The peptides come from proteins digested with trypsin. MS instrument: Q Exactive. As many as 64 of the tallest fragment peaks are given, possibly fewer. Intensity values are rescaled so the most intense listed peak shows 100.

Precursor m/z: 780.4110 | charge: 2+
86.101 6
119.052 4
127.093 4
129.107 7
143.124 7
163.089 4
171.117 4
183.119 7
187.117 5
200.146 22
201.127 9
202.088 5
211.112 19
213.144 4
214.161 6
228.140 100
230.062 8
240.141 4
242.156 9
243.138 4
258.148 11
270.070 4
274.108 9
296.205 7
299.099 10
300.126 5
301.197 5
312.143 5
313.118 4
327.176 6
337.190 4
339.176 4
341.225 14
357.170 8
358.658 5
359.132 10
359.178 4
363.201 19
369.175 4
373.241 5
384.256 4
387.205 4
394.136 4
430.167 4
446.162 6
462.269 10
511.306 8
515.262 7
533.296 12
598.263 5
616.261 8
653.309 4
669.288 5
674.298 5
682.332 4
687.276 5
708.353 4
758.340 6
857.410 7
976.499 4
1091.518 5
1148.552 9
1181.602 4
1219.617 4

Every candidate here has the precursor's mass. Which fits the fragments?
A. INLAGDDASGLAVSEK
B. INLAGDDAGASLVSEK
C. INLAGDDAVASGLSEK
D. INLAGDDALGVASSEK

Answer: A, INLAGDDASGLAVSEK. Tally of matched b and y ions: 10 for A, 8 for B, 8 for C and 7 for D.

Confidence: 99%
Peak identities: 363.201: y3, 462.269: y4, 533.296: y5, 976.499: y10, 1091.518: y11, 1148.552: y12, 1219.617: y13, 228.140: b2, 341.225: b3, 857.410: b9, 129.107: y1-H2O, 258.148: y2-H2O, 515.262: y5-H2O, 387.205: y8-NH3 2+, 211.112: b2-NH3, 682.332: b7-NH3, 86.101: a1, 200.146: a2, 143.124: internal-GL-CO, 171.117: internal-GL, 242.156: internal-LAG, 274.108: internal-DAS